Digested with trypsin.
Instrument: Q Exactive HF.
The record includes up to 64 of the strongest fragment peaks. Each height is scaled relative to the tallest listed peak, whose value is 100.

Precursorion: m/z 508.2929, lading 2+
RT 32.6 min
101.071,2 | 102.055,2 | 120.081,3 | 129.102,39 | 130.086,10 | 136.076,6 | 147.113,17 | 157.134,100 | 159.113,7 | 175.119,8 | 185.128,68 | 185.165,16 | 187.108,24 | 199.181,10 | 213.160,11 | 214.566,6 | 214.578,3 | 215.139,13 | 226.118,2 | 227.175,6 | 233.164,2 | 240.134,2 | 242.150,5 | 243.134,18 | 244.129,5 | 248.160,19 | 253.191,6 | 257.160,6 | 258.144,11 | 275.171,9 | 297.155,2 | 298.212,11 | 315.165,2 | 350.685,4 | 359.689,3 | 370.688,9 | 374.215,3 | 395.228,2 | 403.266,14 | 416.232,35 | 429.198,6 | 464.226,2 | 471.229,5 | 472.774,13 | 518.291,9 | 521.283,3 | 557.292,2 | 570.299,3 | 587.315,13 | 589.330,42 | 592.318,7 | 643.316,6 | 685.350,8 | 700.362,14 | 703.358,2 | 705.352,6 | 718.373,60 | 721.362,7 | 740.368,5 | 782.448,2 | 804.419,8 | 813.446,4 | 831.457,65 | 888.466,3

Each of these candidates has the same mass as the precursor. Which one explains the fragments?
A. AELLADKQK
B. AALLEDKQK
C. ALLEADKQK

C, namely ALLEADKQK. Matched b and y ion counts: 6 for A, 5 for B and 12 for C.

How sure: high
Labelled peaks:
mz,ion
147.11,y(1)
275.17,y(2)
403.27,y(3)
518.29,y(4)
589.33,y(5)
718.37,y(6)
359.69,y(6)++
831.46,y(7)
416.23,y(7)++
472.77,y(8)++
185.13,b(2)
298.21,b(3)
129.10,y(1)-H2O
130.09,y(1)-NH3
257.16,y(2)-H2O
258.14,y(2)-NH3
700.36,y(6)-H2O
350.69,y(6)-H2O++
813.45,y(7)-H2O
157.13,a(2)
199.18,internal LL-CO
215.14,internal LE-CO
227.18,internal LL
243.13,internal LE
244.13,internal DK
315.17,internal ADK
429.20,internal LEAD
101.07,immonium Q
102.06,immonium E